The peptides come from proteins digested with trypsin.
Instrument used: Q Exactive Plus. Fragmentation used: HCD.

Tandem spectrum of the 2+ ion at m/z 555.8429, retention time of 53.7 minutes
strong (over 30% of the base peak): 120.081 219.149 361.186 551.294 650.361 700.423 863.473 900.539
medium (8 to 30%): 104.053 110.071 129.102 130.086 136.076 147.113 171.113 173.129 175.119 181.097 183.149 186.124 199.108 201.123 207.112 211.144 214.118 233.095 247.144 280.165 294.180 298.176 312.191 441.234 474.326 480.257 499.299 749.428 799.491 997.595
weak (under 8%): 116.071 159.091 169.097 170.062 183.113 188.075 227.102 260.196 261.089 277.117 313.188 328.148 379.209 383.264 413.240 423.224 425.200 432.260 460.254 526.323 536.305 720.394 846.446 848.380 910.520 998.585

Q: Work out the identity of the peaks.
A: {"129.102": "y1-18", "130.086": "y1-17", "147.113": "y1", "183.149": "a2", "211.144": "b2", "260.196": "y2", "280.165": "int(PTV-18)", "294.180": "b3-18", "298.176": "int(PTV)", "312.191": "b3", "328.148": "int(PET)", "441.234": "int(PETL)", "474.326": "y4", "499.299": "y9(2+)", "700.423": "y6", "720.394": "b7-18", "799.491": "y7", "900.539": "y8", "997.595": "y9"}

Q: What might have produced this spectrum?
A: LPTVPETLLK
Match probability: 0.99

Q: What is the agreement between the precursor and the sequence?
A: Expected m/z 555.8421; deviation +1.5 ppm.

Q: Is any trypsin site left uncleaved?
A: None present.